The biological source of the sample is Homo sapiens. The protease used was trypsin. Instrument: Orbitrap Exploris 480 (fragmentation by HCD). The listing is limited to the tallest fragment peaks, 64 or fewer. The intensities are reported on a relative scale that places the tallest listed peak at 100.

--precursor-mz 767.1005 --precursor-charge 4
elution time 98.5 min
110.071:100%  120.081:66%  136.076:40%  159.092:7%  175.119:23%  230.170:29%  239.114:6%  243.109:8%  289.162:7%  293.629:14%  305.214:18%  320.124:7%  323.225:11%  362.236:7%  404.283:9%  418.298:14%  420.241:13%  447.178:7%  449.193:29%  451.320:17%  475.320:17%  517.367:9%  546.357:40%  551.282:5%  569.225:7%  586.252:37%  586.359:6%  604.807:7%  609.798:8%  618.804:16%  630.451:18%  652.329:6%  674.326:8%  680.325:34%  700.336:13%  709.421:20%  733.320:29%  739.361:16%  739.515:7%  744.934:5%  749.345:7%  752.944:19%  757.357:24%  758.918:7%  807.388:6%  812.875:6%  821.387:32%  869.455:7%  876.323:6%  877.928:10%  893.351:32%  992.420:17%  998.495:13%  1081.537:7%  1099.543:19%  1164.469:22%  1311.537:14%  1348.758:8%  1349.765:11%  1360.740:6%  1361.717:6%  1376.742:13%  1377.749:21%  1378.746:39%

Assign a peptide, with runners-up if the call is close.
1. [TMTpro]-GLAYC[Carbamidomethyl]ETHYNQLFGDVC[Carbamidomethyl]FHC[Carbamidomethyl]NR	0.99

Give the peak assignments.
175.119 y1
289.162 y2
449.193 y3
586.252 y4
293.629 y4++
733.320 y5
893.351 y6
447.178 y6++
992.420 y7
1164.469 y9
1311.537 y10
362.236 b1
475.320 b2
546.357 b3
709.421 b4
869.455 b5
998.495 b6
1099.543 b7
618.804 b8++
700.336 b9++
757.357 b10++
821.387 b11++
877.928 b12++
569.225 y4-NH3
876.323 y6-NH3
1081.537 b7-H2O
609.798 b8-H2O++
812.875 b11-NH3++
239.114 internal TH
243.109 internal NQ
320.124 internal FGD
110.071 immonium H
120.081 immonium F
136.076 immonium Y
305.214 cleaved tag

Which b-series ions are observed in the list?
b1, b2, b3, b4, b5, b6, b7, b8, b9, b10, b11 and b12.

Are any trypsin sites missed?
No, none.

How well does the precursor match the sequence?
The expected m/z is 767.0999, making the error +0.8 ppm.

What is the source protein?
LIM and senescent cell antigen-like-containing domain protein 1 (LIMS1, P48059), residues 236 to 257.